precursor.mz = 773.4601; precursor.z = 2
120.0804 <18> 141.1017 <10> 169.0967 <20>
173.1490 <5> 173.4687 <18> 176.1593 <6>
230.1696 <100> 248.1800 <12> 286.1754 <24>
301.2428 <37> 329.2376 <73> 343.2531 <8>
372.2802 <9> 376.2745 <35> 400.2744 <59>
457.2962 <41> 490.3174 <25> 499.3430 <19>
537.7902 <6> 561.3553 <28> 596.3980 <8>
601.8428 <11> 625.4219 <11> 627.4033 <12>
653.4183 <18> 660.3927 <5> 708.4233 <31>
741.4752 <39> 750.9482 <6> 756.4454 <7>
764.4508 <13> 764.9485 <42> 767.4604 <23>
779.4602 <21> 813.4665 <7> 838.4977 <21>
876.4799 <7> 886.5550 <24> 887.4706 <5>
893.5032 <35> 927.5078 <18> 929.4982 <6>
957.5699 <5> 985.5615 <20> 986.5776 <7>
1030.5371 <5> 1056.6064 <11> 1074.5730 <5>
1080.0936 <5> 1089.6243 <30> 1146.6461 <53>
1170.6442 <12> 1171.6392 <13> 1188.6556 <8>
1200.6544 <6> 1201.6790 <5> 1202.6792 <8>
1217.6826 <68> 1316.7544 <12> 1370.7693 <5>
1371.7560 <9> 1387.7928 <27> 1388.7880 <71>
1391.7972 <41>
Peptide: (+229.16)-VAGPVNAFANK(+229.16)
Match probability: 0.99
Could also be: none in contention
Elemental formula: C65[13C]8H118N16[15N]2O18 | Calculated monoisotopic mass: 1544.9081 Da | Error: -1.6 ppm | Bond coverage: 9 of 10 | Source protein: Ysc84 actin-binding domain-containing protein (CTHT_0020290, G0S3A4) | Residues: 118-128 | Taxon: Chaetomium thermophilum
Ion assignments:
intact tag	230.1696
b1	329.2376
y10	1217.6826
b2	400.2744
y9	1146.6461
p-17(2+)	764.9485
b3	457.2962
a1	301.2428
y6	893.5032
y1	376.2745
y4	708.4233
y8	1089.6243
y3	561.3553
y2	490.3174
b6	767.4604
y5	779.4602
b7	838.4977
b8	985.5615
immonium F	120.0804
b5	653.4183
b10 13C	1171.6392
p-18(2+)	764.4508
b10	1170.6442
b9	1056.6064
a5	625.4219
a2	372.2802
y6-17	876.4799
y10-17	1200.6544
a8	957.5699

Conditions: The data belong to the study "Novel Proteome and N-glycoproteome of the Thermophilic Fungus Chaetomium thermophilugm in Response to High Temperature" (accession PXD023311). The sample was sourced from Thermochaetoides thermophila. Conditions of this sample: strain: CGMCC 3.17990; material: mycelium; medium: CCM medium; time: 3 days growth; temperature: 30, 50 and 55 °C mixed in one TMT set; fraction: 5. The proteins were cleaved with trypsin. Measured on Q Exactive Plus (HCD).